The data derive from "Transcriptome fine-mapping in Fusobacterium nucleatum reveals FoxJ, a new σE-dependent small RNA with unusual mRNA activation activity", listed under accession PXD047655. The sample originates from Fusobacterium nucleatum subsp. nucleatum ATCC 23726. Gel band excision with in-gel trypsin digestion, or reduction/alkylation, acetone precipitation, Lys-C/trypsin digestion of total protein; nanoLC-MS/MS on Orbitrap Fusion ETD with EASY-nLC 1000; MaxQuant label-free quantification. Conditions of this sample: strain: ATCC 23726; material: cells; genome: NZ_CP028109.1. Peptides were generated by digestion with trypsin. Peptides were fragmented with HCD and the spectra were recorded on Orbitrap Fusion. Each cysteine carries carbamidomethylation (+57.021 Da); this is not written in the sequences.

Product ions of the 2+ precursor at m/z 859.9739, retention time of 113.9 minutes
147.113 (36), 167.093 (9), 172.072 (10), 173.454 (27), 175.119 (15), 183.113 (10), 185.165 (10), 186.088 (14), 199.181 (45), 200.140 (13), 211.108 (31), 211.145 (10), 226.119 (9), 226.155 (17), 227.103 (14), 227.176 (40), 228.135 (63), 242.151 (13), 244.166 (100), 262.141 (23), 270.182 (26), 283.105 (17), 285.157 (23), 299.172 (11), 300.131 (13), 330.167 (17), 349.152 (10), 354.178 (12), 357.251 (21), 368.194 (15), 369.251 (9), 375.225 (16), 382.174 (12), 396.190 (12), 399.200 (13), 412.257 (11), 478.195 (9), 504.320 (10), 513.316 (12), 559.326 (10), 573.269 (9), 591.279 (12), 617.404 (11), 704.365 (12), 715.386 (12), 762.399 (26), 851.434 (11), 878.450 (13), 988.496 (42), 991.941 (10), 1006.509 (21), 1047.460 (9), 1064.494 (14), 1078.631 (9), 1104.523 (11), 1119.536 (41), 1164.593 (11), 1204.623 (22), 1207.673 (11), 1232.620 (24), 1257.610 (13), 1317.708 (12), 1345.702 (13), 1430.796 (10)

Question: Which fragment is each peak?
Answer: y1 at 147.113 | y2 at 244.166 | y3 at 357.251 | y4 at 504.320 | y5 at 617.404 | y9 at 1078.631 | y10 at 1207.673 | b2 at 228.135 | b3 at 285.157 | b4 at 399.200 | y2-H2O at 226.155 | b2-NH3 at 211.108 | b4-NH3 at 382.174 | a2 at 200.140 | int. NAL at 299.172 | int. QGN at 300.131 | int. YNA at 349.152 | int. NALL at 412.257 | int. EYNA at 478.195

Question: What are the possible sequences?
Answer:
  VQGNIEYNALLFIPK (90%)

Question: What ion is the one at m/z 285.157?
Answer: The identity of the m/z 285.157 peak is b3: the first 3 residues (VQG), charge 1+.

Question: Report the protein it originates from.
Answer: Chaperone protein HtpG (htpG, Q8RGH4), residues 255 to 269.